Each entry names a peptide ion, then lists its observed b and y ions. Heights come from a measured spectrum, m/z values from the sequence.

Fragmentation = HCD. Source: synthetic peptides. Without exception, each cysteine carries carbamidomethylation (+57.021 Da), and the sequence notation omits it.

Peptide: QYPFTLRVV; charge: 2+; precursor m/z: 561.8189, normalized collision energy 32
118.086 2 y1
217.155 1 y2
292.129 5 b2
373.256 4 y3
416.258 20 y7 2+
486.340 5 y4
497.790 2 y8 2+
587.388 22 y5
734.456 22 y6
831.509 100 y7
994.572 1 y8

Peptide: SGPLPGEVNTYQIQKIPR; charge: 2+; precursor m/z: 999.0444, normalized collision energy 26
242.114 16 b3
272.172 13 y2
355.198 8 b4
385.256 5 y3
513.351 3 y4
638.314 4 b7
641.409 5 y5
737.383 4 b8
754.493 3 y6
821.949 100 y14 2+
882.552 4 y7
927.018 16 y16 2+
955.528 3 y17 2+
1045.615 3 y8
1146.663 2 y9
1260.706 9 y10
1359.774 5 y11
1545.838 2 y13
1642.891 14 y14
1725.917 1 b16

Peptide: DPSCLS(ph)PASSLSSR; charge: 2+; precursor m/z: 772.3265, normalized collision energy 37
175.119 12 y1
213.087 20 b2
262.151 7 y2
300.119 20 b3
349.183 14 y3
402.714 3 y8 2+
460.150 9 b4
462.267 7 y4
549.299 15 y5
573.234 3 b5
636.331 29 y6
707.368 18 y7
804.421 100 y8
971.419 5 y9

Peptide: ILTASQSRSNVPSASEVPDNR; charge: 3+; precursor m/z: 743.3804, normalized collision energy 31
175.119 7 y1
227.175 39 b2
251.124 4 y4 2+
289.162 88 y2
328.223 11 b3
399.260 1 b4
404.189 4 y3
444.215 2 y8 2+
472.762 1 b9 2+
501.242 53 y4
529.783 6 b10 2+
536.257 22 y10 2+
579.317 4 b11 2+
585.791 1 y11 2+
600.310 33 y5
729.353 15 y6
764.379 2 y14 2+
807.895 9 y15 2+
816.385 33 y7
857.484 2 b8
871.924 8 y16 2+
887.422 19 y8
915.440 31 y17 2+
944.516 2 b9
950.959 26 y18 2+
970.490 1 b19 2+
974.454 28 y9
1001.483 100 y19 2+
1058.025 15 y20 2+
1058.559 38 b10
1071.506 76 y10
1157.627 37 b11
1170.575 2 y11
1284.618 2 y12
1341.712 1 b13
1371.650 2 y13

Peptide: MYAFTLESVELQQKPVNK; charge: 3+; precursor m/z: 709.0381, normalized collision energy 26
147.113 2 y1
261.156 6 y2
295.111 33 b2
366.148 26 b3
457.277 17 y4
585.372 3 y5
635.362 6 y11 2+
699.883 17 y12 2+
713.430 2 y6
727.348 2 b6
756.425 21 y13 2+
806.949 38 y14 2+
841.489 6 y7
880.483 51 y15 2+
916.002 100 y16 2+
954.573 3 y8
997.533 27 y17 2+
1083.616 10 y9
1182.684 2 y10
1269.716 6 y11
1398.759 4 y12

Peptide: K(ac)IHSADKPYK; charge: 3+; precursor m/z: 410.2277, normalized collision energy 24
147.113 40 y1
204.118 15 y3 2+
211.132 3 b3 2+
254.648 5 b4 2+
268.166 24 y4 2+
284.197 19 b2
310.176 16 y2
325.679 4 y5 2+
347.680 12 b6 2+
404.714 33 y7 2+
407.229 79 y3
411.727 5 b7 2+
421.256 25 b3
460.253 6 b8 2+
473.243 100 y8 2+
508.288 14 b4
529.785 46 y9 2+
535.324 7 y4
541.785 23 b9 2+
579.325 14 b5
650.351 13 y5
694.352 48 b6
808.420 7 y7
822.447 6 b7

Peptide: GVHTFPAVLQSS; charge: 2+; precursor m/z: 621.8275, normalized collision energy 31
106.050 13 y1
193.082 33 y2
294.156 11 b3
321.140 13 y3
355.685 7 b7 2+
395.204 18 b4
405.219 20 b8 2+
434.225 5 y4
461.761 12 b9 2+
542.272 41 b5
569.306 4 b11 2+
639.325 3 b6
701.383 3 y7
710.362 41 b7
809.430 100 b8
922.515 42 b9
1050.573 12 b10

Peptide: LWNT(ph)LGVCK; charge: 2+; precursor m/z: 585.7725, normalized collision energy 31
147.113 30 y1
300.171 76 b2
307.143 73 y2
406.212 15 y3
414.214 9 b3
463.233 100 y4
529.230 20 y8 2+
576.317 56 y5
871.374 45 y7
1057.454 23 y8

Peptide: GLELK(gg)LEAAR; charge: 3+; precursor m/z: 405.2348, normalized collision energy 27
171.113 44 b2
175.119 20 y1
246.156 17 y2
280.164 4 y5 2+
300.155 19 b3
317.193 73 y3
328.192 2 b5 2+
401.233 29 y6 2+
413.239 7 b4
446.236 99 y4
449.256 1 b7 2+
457.775 24 y7 2+
484.774 26 b8 2+
522.296 5 y8 2+
559.320 100 y5
655.377 13 b5
768.461 4 b6
801.458 16 y6

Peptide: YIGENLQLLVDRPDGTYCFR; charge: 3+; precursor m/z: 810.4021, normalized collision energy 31
175.119 4 y1
277.155 11 b2
334.176 4 b3
463.219 2 b4
577.262 2 b5
586.269 21 y9 2+
643.783 6 y10 2+
690.346 1 b6
693.317 10 y11 2+
749.859 15 y12 2+
803.350 22 y6
806.401 21 y13 2+
870.430 25 y14 2+
926.972 12 y15 2+
983.994 21 y16 2+
1015.430 4 y8
1048.515 8 y17 2+
1077.026 100 y18 2+
1133.568 6 y19 2+
1171.531 2 y9